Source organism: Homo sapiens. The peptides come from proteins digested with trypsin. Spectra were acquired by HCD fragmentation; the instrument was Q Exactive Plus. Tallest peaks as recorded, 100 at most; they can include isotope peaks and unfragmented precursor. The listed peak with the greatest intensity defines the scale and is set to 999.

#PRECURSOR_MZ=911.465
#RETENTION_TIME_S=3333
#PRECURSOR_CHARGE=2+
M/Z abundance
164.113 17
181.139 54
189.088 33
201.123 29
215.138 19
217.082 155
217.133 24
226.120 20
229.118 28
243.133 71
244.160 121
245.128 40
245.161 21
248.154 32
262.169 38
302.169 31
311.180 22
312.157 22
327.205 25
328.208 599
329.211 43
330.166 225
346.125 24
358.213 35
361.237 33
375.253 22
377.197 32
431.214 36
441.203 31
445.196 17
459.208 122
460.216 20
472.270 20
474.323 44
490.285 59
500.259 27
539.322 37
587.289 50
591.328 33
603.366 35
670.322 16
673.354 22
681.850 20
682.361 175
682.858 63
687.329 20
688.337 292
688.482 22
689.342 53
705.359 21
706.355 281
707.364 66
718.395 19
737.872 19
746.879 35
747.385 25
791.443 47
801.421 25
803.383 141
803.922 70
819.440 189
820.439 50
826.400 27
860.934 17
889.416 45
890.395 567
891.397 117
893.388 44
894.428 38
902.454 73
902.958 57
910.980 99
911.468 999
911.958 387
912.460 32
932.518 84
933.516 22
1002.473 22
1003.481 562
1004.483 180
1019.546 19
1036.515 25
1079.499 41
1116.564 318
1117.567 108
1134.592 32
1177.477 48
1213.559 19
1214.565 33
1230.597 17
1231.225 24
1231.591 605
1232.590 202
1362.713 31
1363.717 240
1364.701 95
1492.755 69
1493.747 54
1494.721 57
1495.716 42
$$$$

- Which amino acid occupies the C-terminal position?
  Arginine [R].

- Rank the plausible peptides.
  {"TDLEK(+4)DIISDTSGDFR(+6)": "high"}

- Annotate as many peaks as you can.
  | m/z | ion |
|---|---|
| 164.113 | y1-NH3 |
| 181.139 | y1 |
| 189.088 | a2 |
| 201.123 | internal IS |
| 215.138 | internal LE-CO |
| 217.082 | b2 |
| 229.118 | internal DL |
| 243.133 | internal LE |
| 244.160 | internal EK(+4)-H2O |
| 245.161 | internal EK(+4)-H2O 13C |
| 248.154 | internal K(+4)D |
| 262.169 | internal EK(+4) |
| 302.169 | a3 |
| 311.180 | y2-NH3 |
| 312.157 | b3-H2O |
| 328.208 | y2 |
| 329.211 | y2 13C |
| 330.166 | b3 |
| 361.237 | internal K(+4)DI |
| 375.253 | internal LEK(+4) |
| 377.197 | internal EK(+4)D |
| 431.214 | a4 |
| 441.203 | b4-H2O |
| 459.208 | b4 |
| 460.216 | b4 13C |
| 474.323 | internal K(+4)DII |
| 490.285 | internal DLEK(+4) |
| 500.259 | y4 |
| 587.289 | y5 |
| 591.328 | b5 |
| 670.322 | y6-H2O |
| 673.354 | y12-H2O 2+ |
| 682.361 | y12 2+ |
| 682.858 | y12 2+ 13C |
| 688.337 | y6 |
| 689.342 | y6 13C |
| 706.355 | b6 |
| 707.364 | b6 13C |
| 737.872 | y13-H2O 2+ |
| 746.879 | y13 2+ |
| 747.385 | y13 2+ 13C |
| 791.443 | a7 |
| 801.421 | b7-H2O |
| 819.440 | b7 |
| 820.439 | b7 13C |
| 860.934 | y15 2+ |
| 890.395 | y8 |
| 891.397 | y8 13C |
| 902.454 | precursor-H2O 2+ |
| 902.958 | precursor-H2O 2+ 13C |
| 932.518 | b8 |
| 933.516 | b8 13C |
| 1003.481 | y9 |
| 1004.483 | y9 13C |
| 1019.546 | b9 |
| 1116.564 | y10 |
| 1117.567 | y10 13C |
| 1134.592 | b10 |
| 1214.565 | y11-NH3 |
| 1231.591 | y11 |
| 1232.590 | y11 13C |
| 1363.717 | y12 |
| 1492.755 | y13 |
| 1493.747 | y13 13C |
| 1494.721 | b14 |
| 1495.716 | b14 13C |